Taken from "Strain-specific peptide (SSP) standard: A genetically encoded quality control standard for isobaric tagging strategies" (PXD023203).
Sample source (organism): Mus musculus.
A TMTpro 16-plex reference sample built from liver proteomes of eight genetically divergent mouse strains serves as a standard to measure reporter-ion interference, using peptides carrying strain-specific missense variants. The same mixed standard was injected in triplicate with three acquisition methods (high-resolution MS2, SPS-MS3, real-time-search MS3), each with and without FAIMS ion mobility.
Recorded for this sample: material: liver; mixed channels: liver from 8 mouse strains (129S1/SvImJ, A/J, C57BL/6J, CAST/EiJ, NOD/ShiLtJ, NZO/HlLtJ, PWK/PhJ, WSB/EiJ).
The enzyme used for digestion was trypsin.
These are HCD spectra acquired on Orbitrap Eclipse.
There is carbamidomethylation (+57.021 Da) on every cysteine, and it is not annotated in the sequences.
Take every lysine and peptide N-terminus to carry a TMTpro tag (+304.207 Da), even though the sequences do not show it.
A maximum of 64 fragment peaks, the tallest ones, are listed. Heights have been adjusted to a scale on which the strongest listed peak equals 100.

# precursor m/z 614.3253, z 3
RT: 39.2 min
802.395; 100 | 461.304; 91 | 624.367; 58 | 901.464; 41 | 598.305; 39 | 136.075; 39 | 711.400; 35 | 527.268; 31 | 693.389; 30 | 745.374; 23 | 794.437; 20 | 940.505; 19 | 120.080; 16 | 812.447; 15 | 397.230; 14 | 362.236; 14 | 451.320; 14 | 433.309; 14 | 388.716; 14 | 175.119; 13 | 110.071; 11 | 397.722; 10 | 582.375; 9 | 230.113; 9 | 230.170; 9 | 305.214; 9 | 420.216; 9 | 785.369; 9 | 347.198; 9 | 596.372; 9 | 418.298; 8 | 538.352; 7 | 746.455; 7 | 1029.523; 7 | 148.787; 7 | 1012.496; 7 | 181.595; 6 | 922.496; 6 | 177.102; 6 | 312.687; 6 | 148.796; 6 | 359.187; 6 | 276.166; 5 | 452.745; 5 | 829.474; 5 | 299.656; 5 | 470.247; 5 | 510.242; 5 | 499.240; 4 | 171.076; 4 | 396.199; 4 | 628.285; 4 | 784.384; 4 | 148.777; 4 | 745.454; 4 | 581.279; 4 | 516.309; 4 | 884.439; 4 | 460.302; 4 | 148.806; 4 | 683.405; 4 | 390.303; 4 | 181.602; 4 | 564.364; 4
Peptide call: GVYSTQVGFAGGHTR (99%)
Modified residues: only the fixed ones
Calculated mass: 1839.9552 Da
Explained intensity: 78%
Bond coverage: 13 of 14
Protein: Mitochondrial peptide methionine sulfoxide reductase (Msra, Q9D6Y7)
Location: 85-99
Protein's organism: Mus musculus
Measured neutral mass: 1839.954 Da
Marked peaks: 110.071 imm(H), 120.080 imm(F), 136.075 imm(Y), 175.119 y1, 230.113 internal TQ, 276.166 y2, 299.656 y6++, 305.214 tag ion, 362.236 b1, 396.199 y3-NH3, 433.309 a2, 461.304 b2, 470.247 y4, 510.242 y5-NH3, 527.268 y5, 581.279 y6-NH3, 596.372 a3, 598.305 y6, 624.367 b3, 683.405 a4, 693.389 b4-H2O, 711.400 b4, 745.374 y7, 784.384 y8-H2O, 785.369 y8-NH3, 794.437 b5-H2O, 802.395 y8, 812.447 b5, 884.439 y9-NH3, 901.464 y9, 922.496 b6-H2O, 940.505 b6, 1012.496 y10-NH3, 1029.523 y10